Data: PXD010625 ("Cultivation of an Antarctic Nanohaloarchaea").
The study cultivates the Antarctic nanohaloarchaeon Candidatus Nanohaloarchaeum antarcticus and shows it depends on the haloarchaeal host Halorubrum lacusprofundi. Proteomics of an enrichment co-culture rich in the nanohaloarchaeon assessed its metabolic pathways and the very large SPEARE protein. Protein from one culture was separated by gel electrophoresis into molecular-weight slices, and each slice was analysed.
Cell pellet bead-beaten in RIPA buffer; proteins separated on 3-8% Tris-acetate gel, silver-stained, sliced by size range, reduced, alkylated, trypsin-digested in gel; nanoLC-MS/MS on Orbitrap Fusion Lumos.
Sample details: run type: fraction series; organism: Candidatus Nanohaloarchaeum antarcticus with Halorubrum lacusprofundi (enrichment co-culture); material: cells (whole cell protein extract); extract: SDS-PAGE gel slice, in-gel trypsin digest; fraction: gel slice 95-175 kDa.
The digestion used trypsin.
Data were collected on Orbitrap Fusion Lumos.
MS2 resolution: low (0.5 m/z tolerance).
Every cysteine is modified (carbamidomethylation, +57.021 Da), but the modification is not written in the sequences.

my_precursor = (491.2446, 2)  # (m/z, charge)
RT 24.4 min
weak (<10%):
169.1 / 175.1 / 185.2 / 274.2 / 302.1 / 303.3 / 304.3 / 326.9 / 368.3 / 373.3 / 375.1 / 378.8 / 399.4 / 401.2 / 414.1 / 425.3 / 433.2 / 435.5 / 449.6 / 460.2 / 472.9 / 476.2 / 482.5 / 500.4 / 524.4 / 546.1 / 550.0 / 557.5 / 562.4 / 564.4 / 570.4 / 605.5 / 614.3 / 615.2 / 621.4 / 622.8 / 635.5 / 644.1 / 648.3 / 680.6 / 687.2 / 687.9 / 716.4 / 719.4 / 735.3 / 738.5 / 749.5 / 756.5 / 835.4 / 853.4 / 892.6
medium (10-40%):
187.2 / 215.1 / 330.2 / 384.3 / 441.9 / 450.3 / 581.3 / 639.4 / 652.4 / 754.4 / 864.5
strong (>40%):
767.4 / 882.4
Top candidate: VDDAMFRK (0.99)
Elemental formula: C42H68N12O13S; Calculated mass: 980.4750 Da; Mass error: -0.3 ppm; Observed mass: 980.475 Da
Labelled peaks: a2 = 187.2, b2 = 215.1, a3 = 302.1, y2 = 303.3, b3 = 330.2, y6(2+) = 384.3, b4 = 401.2, y7(2+) = 441.9, y3 = 450.3, p-H2O(2+) = 482.5, y4-NH3 = 564.4, y4 = 581.3, y5 = 652.4, y6 = 767.4, b7 = 835.4, y7-H2O = 864.5, y7 = 882.4